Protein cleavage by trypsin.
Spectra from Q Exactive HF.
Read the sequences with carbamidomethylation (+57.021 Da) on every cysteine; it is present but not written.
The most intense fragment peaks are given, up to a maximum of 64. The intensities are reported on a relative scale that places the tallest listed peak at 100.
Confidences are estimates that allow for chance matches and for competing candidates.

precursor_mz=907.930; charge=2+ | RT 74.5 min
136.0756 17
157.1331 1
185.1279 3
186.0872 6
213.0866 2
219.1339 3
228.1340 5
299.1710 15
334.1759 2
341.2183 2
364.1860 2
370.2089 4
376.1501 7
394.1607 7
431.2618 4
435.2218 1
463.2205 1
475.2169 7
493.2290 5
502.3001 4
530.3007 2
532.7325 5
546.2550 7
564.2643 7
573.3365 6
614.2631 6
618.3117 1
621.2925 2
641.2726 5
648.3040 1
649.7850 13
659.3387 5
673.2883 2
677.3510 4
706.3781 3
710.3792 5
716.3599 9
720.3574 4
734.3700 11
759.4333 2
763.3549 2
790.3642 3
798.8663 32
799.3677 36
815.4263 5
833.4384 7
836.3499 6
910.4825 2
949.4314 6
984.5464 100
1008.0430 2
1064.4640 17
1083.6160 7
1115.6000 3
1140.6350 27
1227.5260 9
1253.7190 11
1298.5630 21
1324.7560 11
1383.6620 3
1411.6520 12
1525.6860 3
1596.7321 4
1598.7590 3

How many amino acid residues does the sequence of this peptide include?
Number of residues: 16.

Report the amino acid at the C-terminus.
It is serine (S).

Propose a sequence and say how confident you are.
RDEANSYLDYAINALS (confidence 99%)

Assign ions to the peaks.
y2 +LS 219.1339
b6 673.2883
b7 +Y 836.3499
b8 +L 949.4314
b8++ 475.2169
b9 +D 1064.4640
b9++ 532.7325
b10 +Y 1227.5260
b10++ 614.2631
b11 +A 1298.5630
b11++ 649.7850
b12 +I 1411.6520
b13 +N 1525.6860
b13++ 763.3549
b14 +A 1596.7321
b14++ 798.8663
y7-NH3 734.3700
b11-NH3++ 641.2726
int. AIN 299.1710
int. SYL 364.1860
int. AINA 370.2089
int. LDYA 463.2205
Imm-Y 136.0756
b14++ isotope 799.3677

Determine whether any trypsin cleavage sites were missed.
1; cleavage was missed after R1.